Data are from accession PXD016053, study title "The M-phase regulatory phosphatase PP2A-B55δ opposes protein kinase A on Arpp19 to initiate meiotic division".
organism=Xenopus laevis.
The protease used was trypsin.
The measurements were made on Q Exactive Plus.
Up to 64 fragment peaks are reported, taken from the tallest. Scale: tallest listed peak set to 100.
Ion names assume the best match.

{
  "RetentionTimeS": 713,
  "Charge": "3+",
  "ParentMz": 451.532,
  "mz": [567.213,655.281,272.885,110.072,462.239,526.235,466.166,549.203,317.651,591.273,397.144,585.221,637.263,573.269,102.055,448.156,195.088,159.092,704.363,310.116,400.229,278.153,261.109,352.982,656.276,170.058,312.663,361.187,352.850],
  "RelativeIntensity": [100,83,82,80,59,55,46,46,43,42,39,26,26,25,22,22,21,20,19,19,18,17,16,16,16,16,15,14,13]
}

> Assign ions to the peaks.
278.153,y2
526.235,y4
655.281,y5
195.088,b2
310.116,b3
397.144,b4
585.221,b6
361.187,y3-64
462.239,y4-64
637.263,y5-18
704.363,y6-64
466.166,b5-18
567.213,b6-18
102.055,imm(E)
110.072,imm(H)

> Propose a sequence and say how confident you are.
HGDSSTLETM(+15.99)MK
Estimated probability: 0.90
Could also be: HGDSSTLETMM(+15.99)K (0.05)
Too few site-determining ions to place the modification firmly.

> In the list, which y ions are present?
y2, y4 and y5.